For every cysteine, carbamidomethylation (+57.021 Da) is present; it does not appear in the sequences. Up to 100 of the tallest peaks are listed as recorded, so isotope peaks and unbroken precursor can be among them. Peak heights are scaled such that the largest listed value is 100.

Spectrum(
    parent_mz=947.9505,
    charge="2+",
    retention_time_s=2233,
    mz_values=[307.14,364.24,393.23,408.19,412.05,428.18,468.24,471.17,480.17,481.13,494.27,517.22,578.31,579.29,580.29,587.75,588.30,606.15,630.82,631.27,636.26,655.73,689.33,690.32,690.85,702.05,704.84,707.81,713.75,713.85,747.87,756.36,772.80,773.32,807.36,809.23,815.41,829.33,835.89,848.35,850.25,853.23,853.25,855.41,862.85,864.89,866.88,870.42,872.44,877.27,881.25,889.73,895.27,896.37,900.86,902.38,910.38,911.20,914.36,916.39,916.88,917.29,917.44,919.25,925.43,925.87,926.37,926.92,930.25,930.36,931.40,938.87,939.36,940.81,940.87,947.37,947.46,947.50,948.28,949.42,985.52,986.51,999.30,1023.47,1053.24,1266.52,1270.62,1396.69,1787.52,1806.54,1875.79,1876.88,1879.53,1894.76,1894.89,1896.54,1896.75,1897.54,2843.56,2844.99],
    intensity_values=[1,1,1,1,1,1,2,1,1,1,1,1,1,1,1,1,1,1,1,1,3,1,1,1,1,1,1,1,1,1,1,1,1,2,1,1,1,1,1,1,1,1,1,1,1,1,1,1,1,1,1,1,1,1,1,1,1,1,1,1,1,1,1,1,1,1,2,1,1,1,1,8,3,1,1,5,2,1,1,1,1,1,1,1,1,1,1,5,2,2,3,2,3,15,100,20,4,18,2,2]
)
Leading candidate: ELDDYHHLGHVDAAFR
Conf.: low
Precursor neutral mass: 1893.886 Da
Fragment annotation:
393.23: y3 +AFR
579.29: y5 +DA
815.41: y7 +HV
872.44: y8 +G
985.52: y9 +L
636.26: b5
773.32: b6 +H
910.38: b7 +H
1023.47: b8 +L
855.41: y8-NH3
1894.89: precursor
580.29: y5 iso1

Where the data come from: Enzymatic digestion was performed using trypsin. The data come from timsTOF Pro.